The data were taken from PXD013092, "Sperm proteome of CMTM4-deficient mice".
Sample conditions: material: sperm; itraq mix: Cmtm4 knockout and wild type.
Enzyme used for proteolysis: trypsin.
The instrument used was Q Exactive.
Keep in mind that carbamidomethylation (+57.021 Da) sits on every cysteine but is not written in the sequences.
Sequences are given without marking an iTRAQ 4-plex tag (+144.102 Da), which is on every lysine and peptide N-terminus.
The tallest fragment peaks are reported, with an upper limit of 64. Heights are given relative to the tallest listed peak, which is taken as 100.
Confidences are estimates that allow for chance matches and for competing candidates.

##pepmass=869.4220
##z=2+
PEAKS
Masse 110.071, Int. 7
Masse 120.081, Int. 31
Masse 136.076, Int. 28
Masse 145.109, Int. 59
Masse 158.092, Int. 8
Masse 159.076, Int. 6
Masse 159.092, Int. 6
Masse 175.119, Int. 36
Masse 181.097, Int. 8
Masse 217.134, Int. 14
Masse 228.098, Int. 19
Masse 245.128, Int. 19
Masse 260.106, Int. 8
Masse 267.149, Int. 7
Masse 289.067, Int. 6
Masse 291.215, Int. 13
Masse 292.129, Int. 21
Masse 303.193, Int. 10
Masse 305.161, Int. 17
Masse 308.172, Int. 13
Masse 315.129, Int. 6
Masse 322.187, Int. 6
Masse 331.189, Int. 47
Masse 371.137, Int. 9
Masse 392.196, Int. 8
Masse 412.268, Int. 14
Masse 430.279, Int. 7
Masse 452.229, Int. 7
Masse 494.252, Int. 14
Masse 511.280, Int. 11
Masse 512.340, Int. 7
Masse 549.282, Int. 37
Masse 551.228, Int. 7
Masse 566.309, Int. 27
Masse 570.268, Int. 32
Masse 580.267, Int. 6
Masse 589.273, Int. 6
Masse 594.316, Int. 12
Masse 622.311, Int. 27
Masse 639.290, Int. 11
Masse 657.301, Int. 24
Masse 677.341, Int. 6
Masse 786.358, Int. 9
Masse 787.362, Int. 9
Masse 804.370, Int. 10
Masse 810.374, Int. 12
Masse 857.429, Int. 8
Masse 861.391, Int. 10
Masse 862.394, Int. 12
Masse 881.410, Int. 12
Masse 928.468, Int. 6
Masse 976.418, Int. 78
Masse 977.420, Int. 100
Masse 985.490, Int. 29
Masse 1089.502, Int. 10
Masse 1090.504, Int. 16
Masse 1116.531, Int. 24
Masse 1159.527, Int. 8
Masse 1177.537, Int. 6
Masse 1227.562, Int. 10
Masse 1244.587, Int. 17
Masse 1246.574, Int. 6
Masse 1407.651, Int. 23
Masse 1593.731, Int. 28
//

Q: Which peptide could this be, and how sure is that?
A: WYQMGAYQPFFR, 99%

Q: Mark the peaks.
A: y1 at 175.119, y2 at 322.187, y4 at 566.309, y6 at 857.429, y7 at 928.468, y8 at 985.490, y9 at 1116.531, y10 at 1244.587, y11 at 1407.651, b1 at 331.189, b2 at 494.252, b3 at 622.311, b5 at 810.374, b6 at 881.410, y1-NH3 at 158.092, y2-NH3 at 305.161, y3-NH3 at 452.229, y4-NH3 at 549.282, y5-NH3 at 677.341, y10-NH3 at 1227.562, a1 at 303.193, a3 at 594.316, internal-PF-CO at 217.134, internal-PF at 245.128, internal-QM at 260.106, internal-YQ at 292.129, internal-PFF at 392.196, immonium F at 120.081, immonium Y at 136.076, immonium W at 159.092, whole tag at 145.109

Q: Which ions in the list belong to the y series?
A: y1, y2, y4, y6, y7, y8, y9, y10 and y11.

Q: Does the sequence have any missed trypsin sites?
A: It has none.

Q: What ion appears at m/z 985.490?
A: The signal at m/z 985.490 corresponds to y8, namely the last 8 residues (GAYQPFFR), charge 1+.

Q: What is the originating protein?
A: Neutral alpha-glucosidase AB (Ganab, Q8BHN3), residues 663 to 674.